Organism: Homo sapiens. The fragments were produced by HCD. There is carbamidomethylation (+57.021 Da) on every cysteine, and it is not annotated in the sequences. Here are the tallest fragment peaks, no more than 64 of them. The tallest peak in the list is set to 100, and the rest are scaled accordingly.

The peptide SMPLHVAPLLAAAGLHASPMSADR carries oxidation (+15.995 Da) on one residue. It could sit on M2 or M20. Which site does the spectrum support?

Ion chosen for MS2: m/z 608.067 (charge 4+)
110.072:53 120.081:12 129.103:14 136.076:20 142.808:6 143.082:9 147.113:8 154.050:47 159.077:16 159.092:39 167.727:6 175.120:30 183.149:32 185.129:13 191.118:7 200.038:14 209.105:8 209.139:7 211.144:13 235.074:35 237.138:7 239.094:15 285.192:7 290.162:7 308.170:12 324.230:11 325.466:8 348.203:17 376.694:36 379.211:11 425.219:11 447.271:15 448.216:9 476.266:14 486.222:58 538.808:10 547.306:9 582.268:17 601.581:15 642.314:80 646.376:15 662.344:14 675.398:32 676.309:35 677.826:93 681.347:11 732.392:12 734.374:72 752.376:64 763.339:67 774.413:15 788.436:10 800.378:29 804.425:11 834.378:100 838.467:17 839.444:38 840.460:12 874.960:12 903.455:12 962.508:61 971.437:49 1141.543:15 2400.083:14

So it is M2: SM[+15.9949]PLHVAPLLAAAGLHASPMSADR. ion(s): y13^2 at 642.314, y14^2 at 677.826 and y8 at 834.378 | fits: M2 | does not fit: M20.

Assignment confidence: 0.99
Ions assigned: [(834.378, "y8"), (677.826, "y14^2"), (642.314, "y13^2"), (734.374, "y15^2"), (763.339, "y7"), (752.376, "b7"), (962.508, "b9"), (486.222, "y9^2"), (110.072, "imm. H"), (971.437, "y9"), (839.444, "y17^2"), (376.694, "b7^2"), (235.074, "b2"), (676.309, "y6"), (183.149, "internal PL-CO"), (175.120, "y1"), (348.203, "internal PLH"), (582.268, "b5"), (159.077, "internal AS"), (447.271, "internal PLHV"), (1141.543, "y11"), (662.344, "y20^3"), (211.144, "internal PL"), (185.129, "internal LA"), (874.960, "y18^2"), (308.170, "internal HVA"), (732.392, "y22^3"), (681.347, "b6"), (324.230, "internal PLL"), (425.219, "b8^2"), (379.211, "internal AGLH"), (448.216, "y4"), (143.082, "internal AA"), (209.105, "internal HA")]